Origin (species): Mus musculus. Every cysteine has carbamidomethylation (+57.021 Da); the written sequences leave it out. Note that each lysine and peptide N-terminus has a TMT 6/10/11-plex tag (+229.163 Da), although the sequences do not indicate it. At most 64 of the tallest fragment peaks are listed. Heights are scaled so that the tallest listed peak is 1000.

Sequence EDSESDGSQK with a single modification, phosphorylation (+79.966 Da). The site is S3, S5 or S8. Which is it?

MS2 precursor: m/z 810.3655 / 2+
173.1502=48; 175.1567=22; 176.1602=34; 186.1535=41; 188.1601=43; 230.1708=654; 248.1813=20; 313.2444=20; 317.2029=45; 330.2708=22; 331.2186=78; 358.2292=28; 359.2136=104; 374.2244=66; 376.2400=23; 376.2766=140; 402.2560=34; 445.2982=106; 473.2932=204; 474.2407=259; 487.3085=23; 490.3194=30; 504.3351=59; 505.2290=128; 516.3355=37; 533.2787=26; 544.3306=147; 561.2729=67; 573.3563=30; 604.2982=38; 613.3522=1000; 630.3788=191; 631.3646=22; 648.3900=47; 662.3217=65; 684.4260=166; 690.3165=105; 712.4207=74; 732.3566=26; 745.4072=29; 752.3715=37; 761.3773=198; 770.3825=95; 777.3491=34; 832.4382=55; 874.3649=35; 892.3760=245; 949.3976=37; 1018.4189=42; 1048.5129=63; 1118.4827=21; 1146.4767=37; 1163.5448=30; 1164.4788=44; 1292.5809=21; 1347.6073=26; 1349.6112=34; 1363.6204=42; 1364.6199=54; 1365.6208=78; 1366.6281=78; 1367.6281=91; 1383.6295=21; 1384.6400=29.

The assignment to S8 agrees with b5 at 777.3491, b6 at 892.3760 and b7 at 949.3976, while the assignment to S5 does not. The ions b3 at 561.2729, b4 at 690.3165 and b6 at 892.3760 fit S8 and not S3. So it is S8: EDSESDGS[Phospho]QK.

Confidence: 0.99
Assignments:
230.1708 intact tag
331.2186 a1
359.2136 b1
376.2766 y1
474.2407 b2
487.3085 y2-NH3
504.3351 y2
533.2787 a3
561.2729 b3
573.3563 y3-H3PO4
630.3788 y4-H3PO4
662.3217 a4
690.3165 b4
745.4072 y5-H3PO4
761.3773 parent-H3PO4++
777.3491 b5
832.4382 y6-H3PO4
874.3649 b6-H2O
892.3760 b6
949.3976 b7
1018.4189 b8-H3PO4
1048.5129 y8-H3PO4
1163.5448 y9-H3PO4